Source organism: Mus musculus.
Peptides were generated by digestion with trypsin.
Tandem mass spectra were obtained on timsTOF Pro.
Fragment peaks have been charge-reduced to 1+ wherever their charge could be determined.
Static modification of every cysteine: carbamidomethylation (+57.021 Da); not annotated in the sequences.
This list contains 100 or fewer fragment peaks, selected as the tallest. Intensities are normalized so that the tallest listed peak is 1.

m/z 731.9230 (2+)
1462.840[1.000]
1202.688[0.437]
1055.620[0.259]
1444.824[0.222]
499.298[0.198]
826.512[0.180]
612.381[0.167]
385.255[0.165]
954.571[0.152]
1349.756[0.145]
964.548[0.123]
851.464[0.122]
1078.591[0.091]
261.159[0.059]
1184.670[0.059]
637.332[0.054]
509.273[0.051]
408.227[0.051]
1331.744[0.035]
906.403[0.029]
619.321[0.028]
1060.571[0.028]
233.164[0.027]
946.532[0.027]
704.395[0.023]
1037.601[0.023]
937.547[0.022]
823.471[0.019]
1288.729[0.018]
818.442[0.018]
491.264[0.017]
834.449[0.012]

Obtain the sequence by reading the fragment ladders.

For the precursor at m/z 731.9230 in charge state 2+, the neutral mass is 1461.831 Da.

y fragments, read from the C-terminus, starting with one water and one proton (19.018):
y ion 385.255: +366.237 = an open gap
y ion 499.298: +114.043 = N
y ion 612.381: +113.083 = L/I
y ion 826.512: +214.131 = possibly L/I + T (order not shown)
y ion 954.571: +128.059 = Q
y ion 1055.620: +101.049 = T
y ion 1202.688: +147.068 = F
y ion 1349.756: +147.068 = F
From the final y ion to the whole peptide (MH+): 113.08 = L/I

The b series goes from the N-terminus, and its starting value is a proton (1.007):
b2 261.159: +260.152 = possibly F + L/I (order not shown)
b3 408.227: +147.068 = F
b4 509.273: +101.046 = T
b5 637.332: +128.059 = Q
b ion 851.464: +214.132 = possibly L/I + T (order not shown)
b ion 964.548: +113.084 = L/I
b ion 1078.591: +114.043 = N
b ion 1288.729: +210.138 = possibly L/I + P (order not shown)
Mass difference, last b ion to MH+ minus H2O: 156.10 = R

From these steps alone: LFFTQ<214.132>LN<210.138>R. Each L may be isoleucine.

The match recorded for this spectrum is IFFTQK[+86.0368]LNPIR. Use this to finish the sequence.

K[+86.0368] weighs 214.132, for the gap of 214.132.
PI weighs 210.137, for the gap of 210.138.
Total: 1461.834 Da calculated, 1461.831 Da from the precursor.

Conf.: very likely
Fragment assignments:
233.16	a2
261.16	b2
385.26	y3
408.23	b3
491.26	b4-H2O
499.30	y4
509.27	b4
612.38	y5
619.32	b5-H2O
637.33	b5
823.47	a6
826.51	y6
851.46	b6
937.55	y7-NH3
946.53	b7-H2O
954.57	y7
964.55	b7
1037.60	y8-H2O
1055.62	y8
1060.57	b8-H2O
1078.59	b8
1184.67	y9-H2O
1202.69	y9
1288.73	b10
1331.74	y10-H2O
1349.76	y10
1462.84	parent